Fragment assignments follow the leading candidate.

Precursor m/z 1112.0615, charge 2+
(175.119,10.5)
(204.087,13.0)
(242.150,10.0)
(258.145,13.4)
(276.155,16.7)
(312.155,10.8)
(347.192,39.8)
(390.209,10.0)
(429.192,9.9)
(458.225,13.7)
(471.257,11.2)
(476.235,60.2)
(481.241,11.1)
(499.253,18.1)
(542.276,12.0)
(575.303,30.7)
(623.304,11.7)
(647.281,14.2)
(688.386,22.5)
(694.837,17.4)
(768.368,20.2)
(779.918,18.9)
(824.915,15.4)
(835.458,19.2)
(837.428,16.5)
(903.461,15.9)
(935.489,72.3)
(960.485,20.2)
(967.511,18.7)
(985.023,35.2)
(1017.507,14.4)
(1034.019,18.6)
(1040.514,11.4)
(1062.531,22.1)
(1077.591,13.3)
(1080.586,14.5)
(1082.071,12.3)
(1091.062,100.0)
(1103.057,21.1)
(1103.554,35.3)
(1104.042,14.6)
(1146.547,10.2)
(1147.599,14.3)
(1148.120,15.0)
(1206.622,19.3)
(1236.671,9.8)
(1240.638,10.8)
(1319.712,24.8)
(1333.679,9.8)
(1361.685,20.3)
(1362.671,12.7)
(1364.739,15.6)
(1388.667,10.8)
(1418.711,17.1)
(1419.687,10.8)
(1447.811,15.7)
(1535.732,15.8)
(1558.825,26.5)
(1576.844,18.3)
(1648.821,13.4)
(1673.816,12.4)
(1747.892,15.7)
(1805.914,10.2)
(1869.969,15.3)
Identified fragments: [(276.155, "y2"), (347.192, "y3"), (476.235, "y4"), (575.303, "y5"), (688.386, "y6"), (835.458, "y7"), (1077.591, "y9"), (1206.622, "y10"), (1319.712, "y11"), (1447.811, "y12"), (1576.844, "y13"), (1805.914, "y16"), (903.461, "y16++"), (960.485, "y17++"), (1034.019, "y18++"), (1062.531, "y19++"), (647.281, "b7"), (1017.507, "b10"), (1146.547, "b11"), (1388.667, "b13"), (694.837, "b13++"), (1535.732, "b14"), (768.368, "b14++"), (1648.821, "b15"), (824.915, "b15++"), (1747.892, "b16"), (258.145, "y2-H2O"), (458.225, "y4-H2O"), (1558.825, "y13-H2O"), (779.918, "y13-H2O++"), (837.428, "y14-H2O++"), (1103.057, "parent-H2O++"), (1103.554, "parent-NH3++")]
Possible peptides:
* VGFNGGDEKLEELFLVEAEK, 99%
Modifications: none | Precursor error: -1.0 ppm | Matched intensity: 54% | Species: Psylliodes chrysocephalus | Precursor neutral mass: 2222.108 Da | Residues the ladder does not order: G5-D7, E12-L13, E19-K20
Apparently also in the isolation window: GALEGALGGQWIPDVPVDGHGAGVIGGGIVGHGSAR/3 at m/z 1111.91, with y1 175.119, b3 242.150, y4 390.209, b6 499.253, y11 967.511, b11 1040.514, y12 1080.586, y16 1364.739, y21 1869.969

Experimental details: The sample material stems from Psylliodes chrysocephalus. For digestion, trypsin was used. These are HCD spectra acquired on Q Exactive.